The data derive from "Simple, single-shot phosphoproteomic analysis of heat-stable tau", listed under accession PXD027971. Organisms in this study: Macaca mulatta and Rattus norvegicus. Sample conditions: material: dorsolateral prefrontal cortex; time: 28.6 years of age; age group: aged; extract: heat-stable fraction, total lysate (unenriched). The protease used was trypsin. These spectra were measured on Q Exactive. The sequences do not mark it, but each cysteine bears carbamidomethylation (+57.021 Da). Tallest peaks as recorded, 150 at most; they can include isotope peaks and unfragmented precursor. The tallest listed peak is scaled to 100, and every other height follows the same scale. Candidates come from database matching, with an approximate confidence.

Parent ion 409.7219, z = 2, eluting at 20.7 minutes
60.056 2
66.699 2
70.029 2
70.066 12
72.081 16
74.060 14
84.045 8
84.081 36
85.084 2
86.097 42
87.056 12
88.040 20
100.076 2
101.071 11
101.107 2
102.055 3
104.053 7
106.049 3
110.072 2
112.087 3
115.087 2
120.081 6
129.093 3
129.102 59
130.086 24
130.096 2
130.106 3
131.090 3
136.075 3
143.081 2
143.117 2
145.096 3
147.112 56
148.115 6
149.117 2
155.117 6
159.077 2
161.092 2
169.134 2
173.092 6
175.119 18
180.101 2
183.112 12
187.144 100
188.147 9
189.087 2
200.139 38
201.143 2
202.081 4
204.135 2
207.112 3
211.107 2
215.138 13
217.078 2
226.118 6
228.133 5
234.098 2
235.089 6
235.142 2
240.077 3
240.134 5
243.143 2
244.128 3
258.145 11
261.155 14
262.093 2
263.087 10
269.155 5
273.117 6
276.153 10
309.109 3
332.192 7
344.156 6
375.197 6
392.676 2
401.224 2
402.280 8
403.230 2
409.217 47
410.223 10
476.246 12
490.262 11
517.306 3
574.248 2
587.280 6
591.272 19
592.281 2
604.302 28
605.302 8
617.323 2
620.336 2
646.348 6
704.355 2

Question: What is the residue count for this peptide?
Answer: A total of 8 residues.

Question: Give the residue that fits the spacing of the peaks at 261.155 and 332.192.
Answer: The gap comes to 71.037. The residue that fits is alanine (A), residue mass 71.037.

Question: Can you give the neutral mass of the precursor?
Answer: With 1.00728 as the proton mass, (m/z − 1.00728) × 2 = 817.429 Da.

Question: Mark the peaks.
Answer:
* 147.11 = y1
* 261.16 = y2
* 332.19 = y3
* 403.23 = y4
* 490.26 = y5
* 604.30 = y6
* 215.14 = b2
* 129.10 = y1-18
* 130.09 = y1-17
* 243.14 = y2-18
* 244.13 = y2-17
* 587.28 = y6-17
* 74.06 = a1
* 187.14 = a2
* 115.09 = internal-AA-28
* 143.08 = internal-AA
* 159.08 = internal-SA
* 200.14 = internal-LN-28
* 202.08 = internal-NS
* 228.13 = internal-LN
* 273.12 = internal-NSA
* 344.16 = internal-NSAA
* 84.08 = immonium K-17
* 86.10 = immonium L/I
* 87.06 = immonium N
* 101.11 = immonium K
* 85.08 = immonium K-17 M+1
* 130.11 = y1-18 M+1
* 131.09 = y1-17 M+1
* 148.12 = y1 M+1
* 149.12 = y1 M+2
* 188.15 = a2 M+1
* 201.14 = internal-LN-28 M+1
* 605.30 = y6 M+1

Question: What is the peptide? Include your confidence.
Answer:
* TLNSAANK - 99%